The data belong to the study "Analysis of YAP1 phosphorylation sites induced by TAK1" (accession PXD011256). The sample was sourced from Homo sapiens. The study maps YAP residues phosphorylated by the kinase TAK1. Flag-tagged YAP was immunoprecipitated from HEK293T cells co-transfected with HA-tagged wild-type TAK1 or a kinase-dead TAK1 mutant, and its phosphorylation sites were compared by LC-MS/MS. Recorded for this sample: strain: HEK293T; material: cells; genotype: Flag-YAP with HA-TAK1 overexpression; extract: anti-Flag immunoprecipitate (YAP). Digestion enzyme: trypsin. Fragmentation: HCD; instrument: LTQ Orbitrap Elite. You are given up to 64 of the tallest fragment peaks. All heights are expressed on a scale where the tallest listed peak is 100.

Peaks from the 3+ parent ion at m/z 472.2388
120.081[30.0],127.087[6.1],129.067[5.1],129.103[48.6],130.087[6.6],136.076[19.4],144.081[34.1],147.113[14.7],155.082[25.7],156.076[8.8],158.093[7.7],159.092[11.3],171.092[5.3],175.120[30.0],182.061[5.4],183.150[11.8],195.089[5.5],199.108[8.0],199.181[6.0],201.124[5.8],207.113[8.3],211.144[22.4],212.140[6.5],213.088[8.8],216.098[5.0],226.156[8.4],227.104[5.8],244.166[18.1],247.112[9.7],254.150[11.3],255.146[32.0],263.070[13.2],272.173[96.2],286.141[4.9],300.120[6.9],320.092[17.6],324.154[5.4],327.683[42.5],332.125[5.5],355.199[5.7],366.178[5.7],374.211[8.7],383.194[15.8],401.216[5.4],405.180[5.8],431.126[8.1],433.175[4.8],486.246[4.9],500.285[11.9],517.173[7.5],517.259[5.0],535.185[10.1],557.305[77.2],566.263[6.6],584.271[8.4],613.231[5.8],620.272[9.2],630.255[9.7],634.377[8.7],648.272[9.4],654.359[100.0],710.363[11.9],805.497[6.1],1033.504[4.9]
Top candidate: SQM[+15.9949]DGLIPGVEPR (99%)
Modifications: oxidation on M3 | Elemental formula: C59H99N17O21S | Calculated monoisotopic mass: 1413.6922 Da | Precursor error: +1.7 ppm | Explained intensity: 62% | Cleavages seen: 9 of 12 | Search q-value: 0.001 | Source protein: Nucleolar protein 58 (NOP58, Q9Y2X3) | Protein's organism: Homo sapiens
Fragment matches:
127.087  int PG-CO
155.082  int PG
158.093  y1-NH3
175.120  y1
183.150  int IP-CO
199.108  int EP-CO
211.144  int IP
216.098  b2
227.104  int EP
254.150  int PGV
255.146  y2-NH3
263.070  int M[+15.9949]D
272.173  y2
286.141  int DGL
320.092  int M[+15.9949]DG
327.683  y6²⁺
383.194  int PGVE
401.216  y3
433.175  int M[+15.9949]DGL
500.285  y4
517.173  b5-H2O
535.185  b5
557.305  y5
584.271  b6-CH4SO
620.272  a6
630.255  b6-H2O
648.272  b6
654.359  y6